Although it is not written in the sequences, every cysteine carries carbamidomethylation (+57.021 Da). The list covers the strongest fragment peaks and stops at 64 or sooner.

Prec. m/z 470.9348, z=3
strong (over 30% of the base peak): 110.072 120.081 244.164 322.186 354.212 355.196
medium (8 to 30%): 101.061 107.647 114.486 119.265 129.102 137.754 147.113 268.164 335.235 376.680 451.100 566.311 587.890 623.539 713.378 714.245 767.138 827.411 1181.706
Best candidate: ALHPFFNIVQPK 99%
Mods: none | Molecular formula: C69H103N17O15 | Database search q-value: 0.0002 | Source protein: Alpha-1,2-mannosidase, putative (SAMN05444388_105105, A0A1M5NS02) | Organism: Flavobacterium johnsoniae | Stretches of unproven order: A1-H3, P4-F5, I8-Q10
Peak labels: 244.164 [y2], 120.081 [immonium F], 355.196 [y3-NH3], 322.186 [b3], 110.072 [immonium H], 354.212 [y3-H2O], 827.411 [b7], 713.378 [b6], 566.311 [b5], 129.102 [y1-H2O], 147.113 [y1]

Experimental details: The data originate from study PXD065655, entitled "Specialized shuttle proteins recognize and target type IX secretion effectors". This one is from Flavobacterium johnsoniae. The sample: strain: CJ1827 (streptomycin-resistant derivative of ATCC 17061); material: cell lysate; medium: Casitone Yeast Extract (CYE); extract: anti-GFP co-immunoprecipitation after DSSO cross-linking. Enzyme: trypsin. The peptides were measured on Q Exactive Plus. The software merged each recognised isotope cluster into one peak at charge 1.